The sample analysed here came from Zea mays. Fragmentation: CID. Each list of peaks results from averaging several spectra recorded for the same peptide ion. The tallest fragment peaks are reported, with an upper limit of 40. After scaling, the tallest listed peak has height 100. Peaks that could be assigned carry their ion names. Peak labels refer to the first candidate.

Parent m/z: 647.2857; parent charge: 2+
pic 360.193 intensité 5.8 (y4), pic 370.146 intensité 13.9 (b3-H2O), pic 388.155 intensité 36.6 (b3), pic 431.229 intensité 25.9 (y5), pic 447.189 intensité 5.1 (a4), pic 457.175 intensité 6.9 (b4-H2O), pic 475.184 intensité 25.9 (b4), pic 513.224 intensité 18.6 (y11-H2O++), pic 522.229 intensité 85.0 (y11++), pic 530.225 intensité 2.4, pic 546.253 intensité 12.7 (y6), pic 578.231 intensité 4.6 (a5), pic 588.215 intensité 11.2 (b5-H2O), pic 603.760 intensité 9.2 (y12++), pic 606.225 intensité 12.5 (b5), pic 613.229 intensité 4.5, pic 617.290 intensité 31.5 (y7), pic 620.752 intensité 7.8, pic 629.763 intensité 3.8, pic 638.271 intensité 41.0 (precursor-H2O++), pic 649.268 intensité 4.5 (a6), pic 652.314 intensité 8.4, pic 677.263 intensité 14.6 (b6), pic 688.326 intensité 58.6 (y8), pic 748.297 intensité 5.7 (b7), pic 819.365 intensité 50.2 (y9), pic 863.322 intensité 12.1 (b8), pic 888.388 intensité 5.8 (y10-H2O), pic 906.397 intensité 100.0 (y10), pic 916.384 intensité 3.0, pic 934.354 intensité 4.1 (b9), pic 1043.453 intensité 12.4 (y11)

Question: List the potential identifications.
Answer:
1. SYHSMAADAGAGR (99%)

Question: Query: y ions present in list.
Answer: y4, y5, y6, y7, y8, y9, y10, y11 and y12.

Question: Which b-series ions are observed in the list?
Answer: b3, b4, b5, b6, b7, b8 and b9.

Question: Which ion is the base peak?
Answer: m/z 906.397: y10, the last 10 residues (SMAADAGAGR), charge 1+.